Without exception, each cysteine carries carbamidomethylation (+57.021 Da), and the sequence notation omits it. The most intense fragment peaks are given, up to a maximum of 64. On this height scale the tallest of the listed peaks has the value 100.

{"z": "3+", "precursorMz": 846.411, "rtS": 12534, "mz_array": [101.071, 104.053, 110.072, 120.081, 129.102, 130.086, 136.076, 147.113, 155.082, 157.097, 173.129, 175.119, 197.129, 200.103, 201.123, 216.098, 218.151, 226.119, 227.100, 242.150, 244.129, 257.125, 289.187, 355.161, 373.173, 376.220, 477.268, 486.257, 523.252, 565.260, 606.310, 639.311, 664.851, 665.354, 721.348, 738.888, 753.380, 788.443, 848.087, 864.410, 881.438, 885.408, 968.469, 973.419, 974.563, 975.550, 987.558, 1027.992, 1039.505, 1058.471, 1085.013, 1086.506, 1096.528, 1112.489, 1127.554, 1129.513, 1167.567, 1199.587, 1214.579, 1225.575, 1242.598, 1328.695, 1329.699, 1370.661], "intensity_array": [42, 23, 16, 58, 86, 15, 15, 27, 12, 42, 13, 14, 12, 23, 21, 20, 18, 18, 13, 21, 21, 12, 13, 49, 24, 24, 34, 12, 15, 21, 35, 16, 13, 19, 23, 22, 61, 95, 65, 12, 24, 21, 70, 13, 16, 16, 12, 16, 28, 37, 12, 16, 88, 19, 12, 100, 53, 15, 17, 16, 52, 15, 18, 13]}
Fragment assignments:
* 101.071 = imm. Q
* 120.081 = imm. F
* 129.102 = a1
* 130.086 = y1-NH3
* 147.113 = y1
* 157.097 = b1
* 200.103 = internal QA
* 201.123 = y2-NH3
* 216.098 = internal SQ
* 218.151 = y2
* 226.119 = b2-H2O
* 242.150 = internal LQ
* 244.129 = b2
* 257.125 = internal QAG
* 289.187 = y3
* 355.161 = b3-H2O
* 373.173 = b3
* 376.220 = y4
* 477.268 = y5
* 486.257 = b4
* 565.260 = b10++
* 606.310 = y6
* 639.311 = y13-H2O++
* 721.348 = b13++
* 753.380 = y7
* 864.410 = y8-NH3
* 881.438 = y8
* 968.469 = y9
* 1039.505 = y10
* 1058.471 = b9
* 1096.528 = y11
* 1112.489 = b10-NH3
* 1129.513 = b10
* 1167.567 = y12
* 1225.575 = b11-NH3
* 1242.598 = b11
* 1370.661 = b12
Sequence: (carb)-LSELDDRADALQAGASQFETSAAK - 99%
PTMs: carbamylation on the N-terminus
Chemical formula: C105H169N31O42
Matched intensity: 70%
Stretches of unproven order: D5-D9

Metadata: In terms of species, the sample is from Homo sapiens. Experimental condition: material: cell line; strain: KURAMOCHI. Proteolysis was carried out with trypsin. These are HCD spectra.